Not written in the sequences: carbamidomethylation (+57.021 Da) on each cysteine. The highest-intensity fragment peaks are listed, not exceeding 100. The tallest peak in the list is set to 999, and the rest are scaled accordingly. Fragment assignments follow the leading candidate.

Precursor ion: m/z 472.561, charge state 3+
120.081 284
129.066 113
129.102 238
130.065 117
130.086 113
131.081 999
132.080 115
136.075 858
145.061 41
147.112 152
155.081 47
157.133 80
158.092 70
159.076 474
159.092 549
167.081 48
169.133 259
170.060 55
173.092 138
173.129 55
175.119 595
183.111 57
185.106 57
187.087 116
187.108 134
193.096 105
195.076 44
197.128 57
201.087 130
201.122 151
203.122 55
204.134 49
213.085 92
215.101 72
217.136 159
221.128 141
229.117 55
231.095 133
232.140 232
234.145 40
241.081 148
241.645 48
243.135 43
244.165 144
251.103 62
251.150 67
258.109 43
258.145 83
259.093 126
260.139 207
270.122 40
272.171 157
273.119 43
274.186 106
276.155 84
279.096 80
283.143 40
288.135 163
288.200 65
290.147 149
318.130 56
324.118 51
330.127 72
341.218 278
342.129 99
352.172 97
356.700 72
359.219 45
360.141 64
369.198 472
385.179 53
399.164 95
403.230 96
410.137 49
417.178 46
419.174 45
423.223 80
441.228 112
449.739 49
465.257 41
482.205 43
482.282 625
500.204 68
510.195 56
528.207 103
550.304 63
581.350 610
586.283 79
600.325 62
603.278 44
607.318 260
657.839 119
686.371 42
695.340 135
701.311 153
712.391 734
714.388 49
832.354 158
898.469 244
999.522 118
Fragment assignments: y1 at 175.119 | y2 at 232.140 | y3 at 369.198 | y4 at 482.282 | y4^2+ at 241.645 | y5 at 581.350 | y6 at 712.391 | y6^2+ at 356.700 | y7 at 898.469 | y7^2+ at 449.739 | y8 at 999.522 | b2 at 159.076 | y1-NH3 at 158.092 | y3-NH3 at 352.172 | y4-NH3 at 465.257 | y7-NH3^2+ at 441.228 | a2 at 131.081 | internal AE-CO at 173.092 | internal AE at 201.087 | internal ET-H2O at 213.085 | internal ET at 231.095 | internal EE-H2O at 241.081 | internal IH at 251.150 | internal EE at 259.093 | internal TW-CO at 260.139 | internal TW-H2O at 270.122 | internal TW at 288.135 | internal AEE at 330.127 | internal EET-H2O at 342.129 | internal EET at 360.141 | internal ETW-H2O at 399.164 | internal ETW at 417.178 | internal TWM at 419.174 | immonium W at 159.092
Ranked matches:
1. SAEETWMVIHGR (confidence 0.99)
Modifications: none
Chemical formula: C61H94N18O19S
Theoretical neutral mass: 1414.6663 Da
Explained intensity: 52%
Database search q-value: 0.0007
Protein match: Cytochrome b5 type B (Cyb5b, Q9CQX2)
Position in protein: 33-44

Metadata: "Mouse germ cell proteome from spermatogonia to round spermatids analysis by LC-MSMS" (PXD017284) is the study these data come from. Species: Mus musculus. Peptides were produced with trypsin as the protease. Fragmentation by HCD; spectra measured on Q Exactive HF.